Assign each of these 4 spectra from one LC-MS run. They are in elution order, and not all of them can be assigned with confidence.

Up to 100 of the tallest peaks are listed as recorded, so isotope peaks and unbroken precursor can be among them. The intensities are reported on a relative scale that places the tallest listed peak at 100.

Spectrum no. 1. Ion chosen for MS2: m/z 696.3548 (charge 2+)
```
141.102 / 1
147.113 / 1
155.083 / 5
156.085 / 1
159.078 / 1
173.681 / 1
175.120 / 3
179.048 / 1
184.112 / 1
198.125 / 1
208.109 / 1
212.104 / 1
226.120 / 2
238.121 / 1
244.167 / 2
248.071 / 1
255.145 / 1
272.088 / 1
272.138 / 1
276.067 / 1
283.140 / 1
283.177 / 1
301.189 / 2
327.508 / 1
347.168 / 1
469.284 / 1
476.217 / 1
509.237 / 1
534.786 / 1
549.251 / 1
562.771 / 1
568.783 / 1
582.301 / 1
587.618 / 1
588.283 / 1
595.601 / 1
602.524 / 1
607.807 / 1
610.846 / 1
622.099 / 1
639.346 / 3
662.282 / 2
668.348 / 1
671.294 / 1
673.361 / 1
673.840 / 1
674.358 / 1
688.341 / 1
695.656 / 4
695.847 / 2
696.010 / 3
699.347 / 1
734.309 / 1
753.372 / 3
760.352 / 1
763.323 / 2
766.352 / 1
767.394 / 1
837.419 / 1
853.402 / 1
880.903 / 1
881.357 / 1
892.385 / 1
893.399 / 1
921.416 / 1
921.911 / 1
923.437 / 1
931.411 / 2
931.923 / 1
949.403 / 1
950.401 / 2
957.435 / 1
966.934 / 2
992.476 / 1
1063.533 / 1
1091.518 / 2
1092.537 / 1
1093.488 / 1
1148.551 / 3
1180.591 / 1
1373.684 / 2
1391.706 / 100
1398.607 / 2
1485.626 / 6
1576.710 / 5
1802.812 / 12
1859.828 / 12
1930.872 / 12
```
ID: [Carbamidomethyl]-GPAGERGSPGPAGPK
Probability: 0.30
Not ruled out: GPAGE[Carbamidomethyl]RGSPGPAGPK (prob. 0.05)
Localization is not certain.
Fragment ions for the first candidate: 147.113 = y1, 184.112 = a2, 212.104 = b2, 244.167 = y2, 255.145 = a3, 283.140 = b3, 283.177 = y3-H2O, 301.189 = y3, 469.284 = y5, 582.301 = y13-NH3++, 923.437 = b10, 1148.551 = b13, 1391.706 = parent

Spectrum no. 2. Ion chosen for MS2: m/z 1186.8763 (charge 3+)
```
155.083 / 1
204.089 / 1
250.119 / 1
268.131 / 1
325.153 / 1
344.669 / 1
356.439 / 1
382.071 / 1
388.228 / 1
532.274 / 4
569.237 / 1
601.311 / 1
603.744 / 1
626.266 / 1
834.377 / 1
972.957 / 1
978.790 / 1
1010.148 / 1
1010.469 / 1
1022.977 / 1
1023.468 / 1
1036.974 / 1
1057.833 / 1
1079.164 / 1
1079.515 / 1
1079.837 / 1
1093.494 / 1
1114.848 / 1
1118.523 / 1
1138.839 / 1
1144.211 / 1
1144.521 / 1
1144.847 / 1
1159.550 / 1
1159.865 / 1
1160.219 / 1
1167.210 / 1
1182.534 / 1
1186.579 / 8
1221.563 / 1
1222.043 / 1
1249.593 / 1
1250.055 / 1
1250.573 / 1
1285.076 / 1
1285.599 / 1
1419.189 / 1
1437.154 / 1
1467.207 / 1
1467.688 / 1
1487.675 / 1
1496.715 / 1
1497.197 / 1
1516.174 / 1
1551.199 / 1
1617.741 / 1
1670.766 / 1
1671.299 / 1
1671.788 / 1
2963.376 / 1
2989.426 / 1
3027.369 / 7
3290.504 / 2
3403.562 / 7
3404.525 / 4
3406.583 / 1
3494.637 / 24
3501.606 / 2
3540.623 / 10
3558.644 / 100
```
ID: unassigned

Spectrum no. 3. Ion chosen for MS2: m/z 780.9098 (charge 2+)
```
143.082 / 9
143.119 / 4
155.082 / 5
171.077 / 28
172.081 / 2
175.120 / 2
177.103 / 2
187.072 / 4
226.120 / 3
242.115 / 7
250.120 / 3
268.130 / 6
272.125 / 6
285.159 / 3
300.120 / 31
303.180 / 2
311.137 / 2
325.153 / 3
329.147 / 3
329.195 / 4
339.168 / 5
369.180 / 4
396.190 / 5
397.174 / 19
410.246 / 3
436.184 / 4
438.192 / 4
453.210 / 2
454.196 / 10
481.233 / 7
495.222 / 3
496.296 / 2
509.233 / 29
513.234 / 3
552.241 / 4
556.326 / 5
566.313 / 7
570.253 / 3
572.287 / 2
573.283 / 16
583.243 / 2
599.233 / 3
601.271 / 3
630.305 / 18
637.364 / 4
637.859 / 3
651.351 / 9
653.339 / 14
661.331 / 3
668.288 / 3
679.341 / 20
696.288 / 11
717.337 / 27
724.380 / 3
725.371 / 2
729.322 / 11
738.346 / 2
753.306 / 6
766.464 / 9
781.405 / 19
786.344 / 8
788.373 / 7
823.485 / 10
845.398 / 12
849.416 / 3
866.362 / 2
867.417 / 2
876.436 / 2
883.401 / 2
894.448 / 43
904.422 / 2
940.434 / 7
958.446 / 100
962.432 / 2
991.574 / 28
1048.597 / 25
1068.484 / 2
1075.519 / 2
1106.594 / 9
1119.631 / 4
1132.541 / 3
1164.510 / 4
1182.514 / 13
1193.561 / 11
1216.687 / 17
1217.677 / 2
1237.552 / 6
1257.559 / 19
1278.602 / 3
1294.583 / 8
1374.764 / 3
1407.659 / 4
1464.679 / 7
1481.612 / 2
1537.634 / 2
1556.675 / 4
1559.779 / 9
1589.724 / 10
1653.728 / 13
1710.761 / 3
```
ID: no reliable match

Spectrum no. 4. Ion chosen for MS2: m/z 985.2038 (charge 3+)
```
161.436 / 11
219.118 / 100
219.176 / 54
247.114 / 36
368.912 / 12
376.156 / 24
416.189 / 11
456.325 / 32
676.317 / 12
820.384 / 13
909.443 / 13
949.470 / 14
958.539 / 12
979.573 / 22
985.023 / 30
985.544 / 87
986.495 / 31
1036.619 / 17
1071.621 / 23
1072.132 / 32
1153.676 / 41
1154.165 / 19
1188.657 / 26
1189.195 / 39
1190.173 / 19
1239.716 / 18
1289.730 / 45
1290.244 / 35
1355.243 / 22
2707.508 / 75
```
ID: none found

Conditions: The biological source of the sample is Homo sapiens. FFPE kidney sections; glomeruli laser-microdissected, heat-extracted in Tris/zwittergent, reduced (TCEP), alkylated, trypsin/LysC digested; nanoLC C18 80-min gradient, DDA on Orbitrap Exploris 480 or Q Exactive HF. Sample details: material: laser-microdissected glomeruli (FFPE kidney biopsy); clinical group: dense deposit disease. Protein digestion was performed with trypsin.